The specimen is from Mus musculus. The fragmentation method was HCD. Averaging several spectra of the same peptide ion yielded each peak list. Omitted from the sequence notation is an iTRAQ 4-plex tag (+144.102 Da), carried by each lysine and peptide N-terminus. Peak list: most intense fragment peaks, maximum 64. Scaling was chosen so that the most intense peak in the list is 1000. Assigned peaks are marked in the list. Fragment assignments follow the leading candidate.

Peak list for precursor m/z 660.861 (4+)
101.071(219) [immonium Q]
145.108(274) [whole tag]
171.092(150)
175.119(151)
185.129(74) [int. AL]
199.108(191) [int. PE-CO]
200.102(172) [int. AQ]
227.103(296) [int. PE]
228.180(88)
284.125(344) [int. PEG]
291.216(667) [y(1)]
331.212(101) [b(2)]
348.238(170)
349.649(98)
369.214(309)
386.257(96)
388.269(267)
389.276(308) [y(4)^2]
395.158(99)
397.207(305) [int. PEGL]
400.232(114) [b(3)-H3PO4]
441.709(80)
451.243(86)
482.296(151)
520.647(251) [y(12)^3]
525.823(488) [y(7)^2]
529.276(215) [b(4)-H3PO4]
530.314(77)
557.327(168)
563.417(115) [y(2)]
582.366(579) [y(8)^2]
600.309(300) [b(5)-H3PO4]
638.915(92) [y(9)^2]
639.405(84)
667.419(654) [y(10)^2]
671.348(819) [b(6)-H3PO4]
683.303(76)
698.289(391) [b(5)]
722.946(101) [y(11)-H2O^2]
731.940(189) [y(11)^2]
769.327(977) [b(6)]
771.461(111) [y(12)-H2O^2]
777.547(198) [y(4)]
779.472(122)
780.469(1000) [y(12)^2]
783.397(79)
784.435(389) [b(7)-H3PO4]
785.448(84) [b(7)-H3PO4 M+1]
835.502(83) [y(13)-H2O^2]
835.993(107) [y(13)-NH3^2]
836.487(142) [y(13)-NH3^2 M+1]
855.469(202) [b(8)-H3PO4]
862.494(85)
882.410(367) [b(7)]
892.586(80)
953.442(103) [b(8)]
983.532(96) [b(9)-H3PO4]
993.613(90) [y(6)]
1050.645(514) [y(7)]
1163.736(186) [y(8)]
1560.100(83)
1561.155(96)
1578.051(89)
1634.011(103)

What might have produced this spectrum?
SVS(ph)EAALAQPEGLLGTDTLKK
Match probability: 95%

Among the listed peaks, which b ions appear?
b2, b5, b6, b7 and b8.